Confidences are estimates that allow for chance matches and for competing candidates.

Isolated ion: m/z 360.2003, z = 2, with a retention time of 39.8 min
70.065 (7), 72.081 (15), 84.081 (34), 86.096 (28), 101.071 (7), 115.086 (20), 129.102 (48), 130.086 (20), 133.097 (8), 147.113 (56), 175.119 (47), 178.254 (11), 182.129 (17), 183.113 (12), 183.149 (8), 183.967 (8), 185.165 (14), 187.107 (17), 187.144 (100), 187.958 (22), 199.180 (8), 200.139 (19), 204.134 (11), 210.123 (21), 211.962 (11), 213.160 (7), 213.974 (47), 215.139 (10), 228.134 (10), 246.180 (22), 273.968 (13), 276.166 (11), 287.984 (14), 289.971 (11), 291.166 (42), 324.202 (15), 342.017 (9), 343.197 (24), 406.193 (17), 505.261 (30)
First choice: TIVDSGK
Conf.: almost certain, 99%
Next best: none
Mods: none
Elemental formula: C30H54N8O12
Calculated monoisotopic mass: 718.3861 Da
Mass error: -0.1 ppm
Explained intensity: 53%
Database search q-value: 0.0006
Neutral mass: 718.386 Da
Matched peaks: immonium V (72.081); immonium K-NH3 (84.081); immonium L/I (86.096); y(1)-H2O (129.102); y(1)-NH3 (130.086); y(1) (147.113); int(IV-CO) (185.165); y(2)-NH3 (187.107); a(2) (187.144); y(2) (204.134); int(IV) (213.160); b(2) (215.139); y(3) (291.166); y(4) (406.193); y(5) (505.261)

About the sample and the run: Experimental condition: organism: Saccharomyces cerevisiae. Digestion enzyme: trypsin. Fragmentation method: HCD.